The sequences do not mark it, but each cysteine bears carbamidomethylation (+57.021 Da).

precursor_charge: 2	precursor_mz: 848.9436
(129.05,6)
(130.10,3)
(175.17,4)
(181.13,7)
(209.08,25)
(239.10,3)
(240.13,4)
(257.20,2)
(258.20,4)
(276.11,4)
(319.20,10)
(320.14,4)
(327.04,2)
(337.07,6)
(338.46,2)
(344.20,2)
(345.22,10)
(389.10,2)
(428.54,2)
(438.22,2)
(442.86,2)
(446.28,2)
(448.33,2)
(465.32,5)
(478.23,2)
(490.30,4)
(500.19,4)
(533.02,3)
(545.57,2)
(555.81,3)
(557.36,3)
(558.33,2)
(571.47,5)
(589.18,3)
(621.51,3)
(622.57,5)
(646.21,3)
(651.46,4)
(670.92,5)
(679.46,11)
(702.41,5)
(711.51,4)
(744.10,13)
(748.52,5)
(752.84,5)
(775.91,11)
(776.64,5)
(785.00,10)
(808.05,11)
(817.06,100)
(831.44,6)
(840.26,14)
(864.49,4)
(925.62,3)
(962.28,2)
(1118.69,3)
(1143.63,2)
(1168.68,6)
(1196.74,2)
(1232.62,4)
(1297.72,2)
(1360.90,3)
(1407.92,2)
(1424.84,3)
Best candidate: HAQKNERPM(+15.99)VTLEK
Conf.: 99%
PTMs: oxidation on M9
Chemical formula: C71H121N23O23S
Theoretical neutral mass: 1695.8726 Da
Mass error: +0.0 ppm
Share of listed intensity explained: 30%
Protein's organism: Mycolicibacterium smegmatis
Residues whose order the peaks leave open: H1-A2, E6-R7, P8-M9
What each peak is: 276.11 -> y2; 389.10 -> y3; 490.30 -> y4; 589.18 -> y5; 1118.69 -> y9; 1232.62 -> y10; 1360.90 -> y11; 209.08 -> b2; 337.07 -> b3; 465.32 -> b4; 864.49 -> b7; 775.91 -> b13²⁺; 129.05 -> y1-H2O; 258.20 -> y2-H2O; 571.47 -> y5-H2O; 319.20 -> b3-H2O; 448.33 -> b4-NH3; 181.13 -> a2; 840.26 -> p-H2O²⁺

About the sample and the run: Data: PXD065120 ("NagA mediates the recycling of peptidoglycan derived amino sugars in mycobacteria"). The biological material was derived from Mycolicibacterium smegmatis. Proteins were cut into peptides with trypsin. The mass spectrometer was Orbitrap Fusion. Expect fragment mass errors of up to 0.5 m/z.